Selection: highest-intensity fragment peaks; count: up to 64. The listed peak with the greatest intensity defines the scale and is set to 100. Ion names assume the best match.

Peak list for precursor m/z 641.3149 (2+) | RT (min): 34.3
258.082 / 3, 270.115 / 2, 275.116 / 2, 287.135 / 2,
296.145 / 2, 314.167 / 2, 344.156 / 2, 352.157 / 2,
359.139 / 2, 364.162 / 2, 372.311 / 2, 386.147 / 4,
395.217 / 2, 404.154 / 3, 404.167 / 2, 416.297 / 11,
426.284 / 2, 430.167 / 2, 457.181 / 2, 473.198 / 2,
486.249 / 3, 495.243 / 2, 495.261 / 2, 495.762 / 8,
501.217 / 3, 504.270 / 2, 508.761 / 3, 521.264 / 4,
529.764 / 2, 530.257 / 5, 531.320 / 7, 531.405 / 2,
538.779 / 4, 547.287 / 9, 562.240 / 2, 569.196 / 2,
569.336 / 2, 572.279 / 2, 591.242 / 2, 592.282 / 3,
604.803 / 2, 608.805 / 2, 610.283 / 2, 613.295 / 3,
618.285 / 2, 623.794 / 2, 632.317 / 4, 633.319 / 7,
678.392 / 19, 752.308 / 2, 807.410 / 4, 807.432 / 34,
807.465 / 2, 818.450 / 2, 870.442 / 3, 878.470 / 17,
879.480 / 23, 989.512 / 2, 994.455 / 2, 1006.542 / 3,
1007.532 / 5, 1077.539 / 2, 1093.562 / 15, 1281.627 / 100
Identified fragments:
416.297: y3
531.320: y4
678.392: y5
807.432: y6
878.470: y7
1006.542: y8
1093.562: y9
547.287: y9^2
404.154: b4
395.217: y6-H2O^2
989.512: y8-NH3
495.261: y8-NH3^2
538.779: y9-NH3^2
386.147: b4-H2O
457.181: b5-H2O
632.317: parent-H2O^2
1281.627: parent
287.135: int SQA
Proposed sequence: GMSQAEFDKLR (prob. 99%)
PTMs: none; Elemental formula: C54H88N16O18S; Monoisotopic mass: 1280.6183 Da; Mass error: -2.4 ppm; Share of listed intensity explained: 63%; Cleavages seen: 7 of 10; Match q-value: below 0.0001; From protein: Polysaccharide export protein (Fjoh_0353, A5FN31); Organism: Flavobacterium johnsoniae; Observed mass: 1280.615 Da; Stretches of unproven order: G1-M2, K9-R11

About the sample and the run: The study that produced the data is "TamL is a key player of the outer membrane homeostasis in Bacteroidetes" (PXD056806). Derived from Flavobacterium johnsoniae. Sample details: medium: CYE medium. Proteins were subjected to digestion with trypsin. Which instrument? timsTOF Pro.